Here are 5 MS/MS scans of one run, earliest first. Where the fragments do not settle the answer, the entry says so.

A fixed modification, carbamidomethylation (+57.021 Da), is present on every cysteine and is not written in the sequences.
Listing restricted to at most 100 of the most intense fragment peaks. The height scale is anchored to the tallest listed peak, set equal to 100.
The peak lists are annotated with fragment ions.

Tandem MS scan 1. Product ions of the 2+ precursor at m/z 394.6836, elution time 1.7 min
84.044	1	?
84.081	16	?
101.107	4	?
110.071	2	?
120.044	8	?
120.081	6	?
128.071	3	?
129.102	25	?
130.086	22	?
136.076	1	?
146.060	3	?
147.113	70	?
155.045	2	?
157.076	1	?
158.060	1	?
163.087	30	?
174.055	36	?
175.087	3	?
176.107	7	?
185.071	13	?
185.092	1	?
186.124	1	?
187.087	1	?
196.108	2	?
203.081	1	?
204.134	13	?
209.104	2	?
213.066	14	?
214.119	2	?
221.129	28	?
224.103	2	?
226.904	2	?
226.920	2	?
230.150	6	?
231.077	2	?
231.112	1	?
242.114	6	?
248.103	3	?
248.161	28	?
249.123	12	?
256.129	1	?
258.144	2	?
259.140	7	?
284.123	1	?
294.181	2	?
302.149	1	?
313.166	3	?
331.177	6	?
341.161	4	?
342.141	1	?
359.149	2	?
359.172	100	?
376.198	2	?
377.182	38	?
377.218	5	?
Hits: unidentified

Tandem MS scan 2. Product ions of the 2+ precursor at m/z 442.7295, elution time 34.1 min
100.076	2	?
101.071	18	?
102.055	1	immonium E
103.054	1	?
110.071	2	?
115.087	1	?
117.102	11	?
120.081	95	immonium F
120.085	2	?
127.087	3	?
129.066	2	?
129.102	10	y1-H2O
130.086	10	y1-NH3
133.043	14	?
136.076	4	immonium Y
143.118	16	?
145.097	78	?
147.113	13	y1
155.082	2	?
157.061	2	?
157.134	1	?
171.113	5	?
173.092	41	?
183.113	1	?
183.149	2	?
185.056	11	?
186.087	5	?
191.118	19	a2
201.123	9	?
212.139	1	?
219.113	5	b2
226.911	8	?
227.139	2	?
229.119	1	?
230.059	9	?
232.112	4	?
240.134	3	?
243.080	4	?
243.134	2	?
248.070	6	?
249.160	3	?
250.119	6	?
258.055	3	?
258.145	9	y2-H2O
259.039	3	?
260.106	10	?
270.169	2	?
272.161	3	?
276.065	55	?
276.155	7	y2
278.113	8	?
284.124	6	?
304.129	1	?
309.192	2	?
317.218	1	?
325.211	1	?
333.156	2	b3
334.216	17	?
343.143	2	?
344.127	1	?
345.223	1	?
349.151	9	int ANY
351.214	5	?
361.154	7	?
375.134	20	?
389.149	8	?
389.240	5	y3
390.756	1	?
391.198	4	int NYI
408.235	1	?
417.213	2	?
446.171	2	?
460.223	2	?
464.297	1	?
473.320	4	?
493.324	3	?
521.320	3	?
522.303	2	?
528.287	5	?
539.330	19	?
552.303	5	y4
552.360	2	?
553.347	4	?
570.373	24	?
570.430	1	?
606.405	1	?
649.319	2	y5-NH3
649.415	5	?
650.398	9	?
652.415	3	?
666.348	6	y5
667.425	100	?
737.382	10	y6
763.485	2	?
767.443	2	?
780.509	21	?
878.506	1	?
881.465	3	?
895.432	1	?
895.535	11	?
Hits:
* FANYIEK: 90%
Monoisotopic mass: 883.4440 Da; Error: +0.5 ppm; Explained intensity: 24%; Bond coverage: 6 of 6
Likely also present: TAVCDIPPRGLK/3 at m/z 442.91, with b2 173.092, b3 272.161, y3 317.218, y4 473.320, y5 570.373, y6 667.425, y7 780.509, y8 895.535

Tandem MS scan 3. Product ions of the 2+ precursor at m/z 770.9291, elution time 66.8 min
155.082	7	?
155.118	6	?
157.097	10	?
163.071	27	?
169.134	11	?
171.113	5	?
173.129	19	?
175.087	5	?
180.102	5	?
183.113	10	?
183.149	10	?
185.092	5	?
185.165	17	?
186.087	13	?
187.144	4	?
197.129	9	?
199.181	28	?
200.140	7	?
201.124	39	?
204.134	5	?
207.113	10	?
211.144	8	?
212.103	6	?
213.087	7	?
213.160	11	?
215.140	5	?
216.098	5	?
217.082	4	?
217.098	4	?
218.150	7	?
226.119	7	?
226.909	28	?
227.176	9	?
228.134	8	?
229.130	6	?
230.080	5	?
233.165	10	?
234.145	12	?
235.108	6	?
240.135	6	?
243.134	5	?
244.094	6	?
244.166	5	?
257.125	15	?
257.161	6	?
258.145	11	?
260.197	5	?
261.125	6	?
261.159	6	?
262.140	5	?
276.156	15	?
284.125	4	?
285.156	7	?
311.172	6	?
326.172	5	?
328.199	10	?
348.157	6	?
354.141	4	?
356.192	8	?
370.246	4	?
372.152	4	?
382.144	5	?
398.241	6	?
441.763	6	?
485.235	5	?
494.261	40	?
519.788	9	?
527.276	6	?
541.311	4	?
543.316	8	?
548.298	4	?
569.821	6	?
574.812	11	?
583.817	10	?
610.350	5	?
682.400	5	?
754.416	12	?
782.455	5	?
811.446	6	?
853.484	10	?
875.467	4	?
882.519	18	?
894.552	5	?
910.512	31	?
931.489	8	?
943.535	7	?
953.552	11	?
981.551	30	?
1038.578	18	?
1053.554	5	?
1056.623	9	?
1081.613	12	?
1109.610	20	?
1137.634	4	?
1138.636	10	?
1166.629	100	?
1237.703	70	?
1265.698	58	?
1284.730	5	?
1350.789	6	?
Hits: unknown

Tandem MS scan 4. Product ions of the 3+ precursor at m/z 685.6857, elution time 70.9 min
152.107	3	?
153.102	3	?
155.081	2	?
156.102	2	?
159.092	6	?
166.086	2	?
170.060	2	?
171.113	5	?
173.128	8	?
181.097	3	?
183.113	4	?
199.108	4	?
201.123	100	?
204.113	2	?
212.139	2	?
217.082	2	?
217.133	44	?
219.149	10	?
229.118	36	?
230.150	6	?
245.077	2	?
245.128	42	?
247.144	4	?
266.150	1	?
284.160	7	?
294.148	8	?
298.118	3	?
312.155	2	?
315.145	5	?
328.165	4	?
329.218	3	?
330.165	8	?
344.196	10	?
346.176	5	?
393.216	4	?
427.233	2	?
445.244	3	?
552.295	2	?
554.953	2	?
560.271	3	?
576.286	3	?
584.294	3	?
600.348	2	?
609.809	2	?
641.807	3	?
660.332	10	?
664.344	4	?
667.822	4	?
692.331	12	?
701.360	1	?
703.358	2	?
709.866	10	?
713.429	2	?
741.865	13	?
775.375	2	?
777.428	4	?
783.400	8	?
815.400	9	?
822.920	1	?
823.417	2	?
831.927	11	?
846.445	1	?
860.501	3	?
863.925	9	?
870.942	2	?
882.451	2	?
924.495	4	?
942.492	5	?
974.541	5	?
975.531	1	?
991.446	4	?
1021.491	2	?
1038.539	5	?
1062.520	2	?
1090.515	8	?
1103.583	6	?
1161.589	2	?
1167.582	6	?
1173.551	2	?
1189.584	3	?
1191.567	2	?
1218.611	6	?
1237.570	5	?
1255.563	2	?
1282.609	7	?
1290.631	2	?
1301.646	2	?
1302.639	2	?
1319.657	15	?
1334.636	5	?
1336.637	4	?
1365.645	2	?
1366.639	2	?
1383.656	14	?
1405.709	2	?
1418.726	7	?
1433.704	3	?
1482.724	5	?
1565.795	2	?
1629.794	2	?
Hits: unassigned

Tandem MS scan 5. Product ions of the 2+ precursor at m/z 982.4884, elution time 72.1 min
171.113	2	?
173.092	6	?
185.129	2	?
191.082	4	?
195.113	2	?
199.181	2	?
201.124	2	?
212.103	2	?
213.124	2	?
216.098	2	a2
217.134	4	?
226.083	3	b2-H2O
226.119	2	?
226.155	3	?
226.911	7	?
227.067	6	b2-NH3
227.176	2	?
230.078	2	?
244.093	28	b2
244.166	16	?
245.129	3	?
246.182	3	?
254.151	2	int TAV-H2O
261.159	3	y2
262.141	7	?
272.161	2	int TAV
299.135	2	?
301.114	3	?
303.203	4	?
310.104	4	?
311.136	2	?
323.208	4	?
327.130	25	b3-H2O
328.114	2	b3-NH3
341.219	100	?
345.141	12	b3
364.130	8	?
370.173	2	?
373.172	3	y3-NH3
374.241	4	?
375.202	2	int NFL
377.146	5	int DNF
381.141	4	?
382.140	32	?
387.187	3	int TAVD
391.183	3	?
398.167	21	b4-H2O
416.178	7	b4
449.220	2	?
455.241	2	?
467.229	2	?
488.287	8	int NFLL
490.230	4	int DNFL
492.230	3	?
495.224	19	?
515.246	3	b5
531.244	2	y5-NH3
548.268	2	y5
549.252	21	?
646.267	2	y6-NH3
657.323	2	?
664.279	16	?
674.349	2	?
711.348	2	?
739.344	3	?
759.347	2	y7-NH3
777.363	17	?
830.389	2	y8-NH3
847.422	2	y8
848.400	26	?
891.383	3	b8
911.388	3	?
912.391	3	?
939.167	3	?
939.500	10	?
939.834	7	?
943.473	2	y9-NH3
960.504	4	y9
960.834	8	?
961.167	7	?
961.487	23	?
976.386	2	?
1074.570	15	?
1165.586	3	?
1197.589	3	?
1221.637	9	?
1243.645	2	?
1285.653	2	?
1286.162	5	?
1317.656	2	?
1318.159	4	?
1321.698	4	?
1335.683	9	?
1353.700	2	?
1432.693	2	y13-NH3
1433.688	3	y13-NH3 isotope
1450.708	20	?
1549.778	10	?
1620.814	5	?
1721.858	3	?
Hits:
* DQTAVDNFLLALDGTENK: 95%
Monoisotopic mass: 1962.9535 Da; Error: +4.5 ppm; Explained intensity: 24%; Bond coverage: 9 of 17

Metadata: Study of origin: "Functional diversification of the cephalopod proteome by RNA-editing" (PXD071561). Sample source (organism): Doryteuthis pealeii. The study examines how extensive ADAR-mediated RNA editing in the squid Doryteuthis pealeii diversifies its proteome. Recoded peptides were measured by quantitative proteomics, together with acetylation, ADP-ribosylation and ubiquitin enrichments and matching abundance runs, to assess effects on protein stability, localization, modifications and activity. For digestion, trypsin was used. The instrument in this experiment was Orbitrap Exploris 480; ions were fragmented by HCD.